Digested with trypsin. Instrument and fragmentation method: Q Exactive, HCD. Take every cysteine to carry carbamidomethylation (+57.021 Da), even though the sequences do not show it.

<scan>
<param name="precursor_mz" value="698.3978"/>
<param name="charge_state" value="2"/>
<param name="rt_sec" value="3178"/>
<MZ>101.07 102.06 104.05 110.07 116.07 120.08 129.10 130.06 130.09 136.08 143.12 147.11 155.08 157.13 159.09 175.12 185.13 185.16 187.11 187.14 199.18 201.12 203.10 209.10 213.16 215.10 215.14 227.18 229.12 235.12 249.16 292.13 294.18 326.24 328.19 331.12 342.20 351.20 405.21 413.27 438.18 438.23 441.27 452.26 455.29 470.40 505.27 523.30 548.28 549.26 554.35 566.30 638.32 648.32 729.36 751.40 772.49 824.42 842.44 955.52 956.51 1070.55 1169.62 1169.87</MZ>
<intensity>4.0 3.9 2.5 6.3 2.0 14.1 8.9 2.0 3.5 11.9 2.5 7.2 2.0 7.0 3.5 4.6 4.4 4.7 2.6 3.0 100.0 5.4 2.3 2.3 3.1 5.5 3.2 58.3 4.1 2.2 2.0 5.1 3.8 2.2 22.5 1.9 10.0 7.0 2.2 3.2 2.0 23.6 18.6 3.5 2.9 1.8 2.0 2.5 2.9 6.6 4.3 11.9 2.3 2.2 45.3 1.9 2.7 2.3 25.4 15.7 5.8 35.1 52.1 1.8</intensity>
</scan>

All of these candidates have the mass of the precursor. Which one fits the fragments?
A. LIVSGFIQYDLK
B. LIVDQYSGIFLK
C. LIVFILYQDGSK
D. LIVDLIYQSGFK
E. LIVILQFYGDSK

Answer D: LIVDLIYQSGFK.

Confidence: 0.99
Ion assignments:
147.11 → y1
294.18 → y2
351.20 → y3
438.23 → y4
566.30 → y5
729.36 → y6
842.44 → y7
955.52 → y8
1070.55 → y9
1169.62 → y10
227.18 → b2
326.24 → b3
441.27 → b4
554.35 → b5
129.10 → y1-H2O
130.09 → y1-NH3
548.28 → y5-H2O
549.26 → y5-NH3
199.18 → a2
413.27 → a4
185.16 → IV-CO internal
187.11 → VD-CO internal
201.12 → DL-CO internal
213.16 → IV internal
215.10 → VD internal
229.12 → DL internal
292.13 → YQ internal
328.19 → IVD internal
342.20 → DLI internal
405.21 → IYQ internal
505.27 → DLIY internal
101.07 → Q immonium
120.08 → F immonium
136.08 → Y immonium